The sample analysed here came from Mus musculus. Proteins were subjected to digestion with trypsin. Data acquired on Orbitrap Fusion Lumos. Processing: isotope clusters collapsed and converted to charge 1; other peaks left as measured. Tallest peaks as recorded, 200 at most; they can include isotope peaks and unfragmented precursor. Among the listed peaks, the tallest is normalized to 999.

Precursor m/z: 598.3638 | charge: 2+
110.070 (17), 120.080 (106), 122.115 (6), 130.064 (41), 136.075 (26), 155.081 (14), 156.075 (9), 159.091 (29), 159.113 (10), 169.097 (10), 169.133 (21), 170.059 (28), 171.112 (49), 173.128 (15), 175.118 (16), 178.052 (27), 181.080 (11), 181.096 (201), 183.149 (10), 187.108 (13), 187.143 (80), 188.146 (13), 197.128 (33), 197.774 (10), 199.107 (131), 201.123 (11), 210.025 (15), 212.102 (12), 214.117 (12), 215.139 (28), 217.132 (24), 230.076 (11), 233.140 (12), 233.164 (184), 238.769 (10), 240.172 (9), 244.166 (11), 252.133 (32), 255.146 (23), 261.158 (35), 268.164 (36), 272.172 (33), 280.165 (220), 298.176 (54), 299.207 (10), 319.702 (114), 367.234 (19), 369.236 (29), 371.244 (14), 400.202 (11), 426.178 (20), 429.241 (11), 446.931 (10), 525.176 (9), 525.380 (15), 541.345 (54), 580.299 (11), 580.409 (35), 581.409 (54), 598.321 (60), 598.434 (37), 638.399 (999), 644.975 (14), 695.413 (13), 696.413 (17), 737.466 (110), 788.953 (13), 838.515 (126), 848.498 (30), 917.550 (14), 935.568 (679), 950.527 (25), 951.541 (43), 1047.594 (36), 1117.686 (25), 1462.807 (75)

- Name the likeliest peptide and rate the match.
  FIPTVPGLVPR
P(correct): 99%
Other contenders: nothing close

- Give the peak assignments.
  120.080,imm. F
155.081,internal PG
169.133,internal VP-CO
171.112,internal GL
173.128,internal TV-CO
175.118,y1
181.096,internal PT-H2O
197.128,internal VP
199.107,internal PT
201.123,internal TV
233.164,a2
255.146,y2-NH3
261.158,b2
268.164,internal PGL
272.172,y2
280.165,internal PTV-H2O
298.176,internal PTV
319.702,y6++
367.234,internal VPGL
369.236,y7++
371.244,y3
541.345,y5
638.399,y6
737.466,y7
838.515,y8
917.550,y9-H2O
935.568,y9

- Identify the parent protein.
  WD repeat domain 36 (Wdr36, Q3TAQ9), residues 738 to 748.

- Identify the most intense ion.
  m/z 638.399 is y6: the last 6 residues (PGLVPR), charge 1+.

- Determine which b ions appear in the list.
  b2.

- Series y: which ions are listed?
  y1, y2, y3, y5, y6, y7, y8 and y9.